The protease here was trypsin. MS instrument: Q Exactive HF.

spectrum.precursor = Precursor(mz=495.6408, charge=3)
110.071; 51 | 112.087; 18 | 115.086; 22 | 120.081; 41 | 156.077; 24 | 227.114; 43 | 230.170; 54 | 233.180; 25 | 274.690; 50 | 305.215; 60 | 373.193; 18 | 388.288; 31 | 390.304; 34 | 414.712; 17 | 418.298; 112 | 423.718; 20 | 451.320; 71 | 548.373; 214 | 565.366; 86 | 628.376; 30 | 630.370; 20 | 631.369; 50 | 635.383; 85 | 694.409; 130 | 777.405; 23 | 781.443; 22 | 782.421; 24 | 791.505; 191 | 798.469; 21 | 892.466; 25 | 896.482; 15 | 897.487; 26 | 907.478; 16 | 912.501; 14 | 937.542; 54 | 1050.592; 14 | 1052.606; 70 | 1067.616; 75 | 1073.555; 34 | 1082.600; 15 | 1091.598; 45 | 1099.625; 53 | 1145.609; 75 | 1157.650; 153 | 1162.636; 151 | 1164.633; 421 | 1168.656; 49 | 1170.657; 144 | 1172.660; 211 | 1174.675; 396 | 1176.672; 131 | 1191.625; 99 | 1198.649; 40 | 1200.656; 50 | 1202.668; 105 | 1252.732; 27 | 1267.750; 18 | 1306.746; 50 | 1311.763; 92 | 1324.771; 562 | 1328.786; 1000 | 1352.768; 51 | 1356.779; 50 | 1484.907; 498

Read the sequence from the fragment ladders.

Precursor neutral mass is 1483.901 Da (m/z 495.6408, charge state 3+).

y series, read from the C-terminus, beginning at water plus a proton (19.018):
y1 451.320: +432.302 = K(+304.21)
y2 548.373: +97.053 = P
y4 791.505: +243.132 = a gap that fits R + S (order open)
y6 1067.616: +276.111 = a gap that fits E + F (order open)
From the last y ion to the whole peptide (MH+): 417.29 = L/I with the terminal +304.21

The b series goes from the N-terminus, and its starting value is a proton (1.007):
b1 418.298: +417.291 = L/I with the terminal +304.21
b2 565.366: +147.068 = F
b3 694.409: +129.043 = E
b4 781.443: +87.034 = S
b5 937.542: +156.099 = R
Gap between the last b ion and the whole peptide (MH+, less water): 529.36 = a gap that fits K(+304.21) + P (order open)

The sequence assigned to this spectrum is [+304.2071]-IFESRPK[+304.2071], and its computed mass is 1483.901 Da. The mass differences alone cannot distinguish L from I.

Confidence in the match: 99%
Explained peaks: 112.087: immonium R-NH3; 120.081: immonium F; 274.690: y2²⁺; 305.215: whole tag; 390.304: a1; 418.298: b1; 451.320: y1; 548.373: y2; 565.366: b2; 694.409: b3; 781.443: b4; 791.505: y4; 937.542: b5; 1050.592: y6-NH3; 1067.616: y6; 1484.907: precursor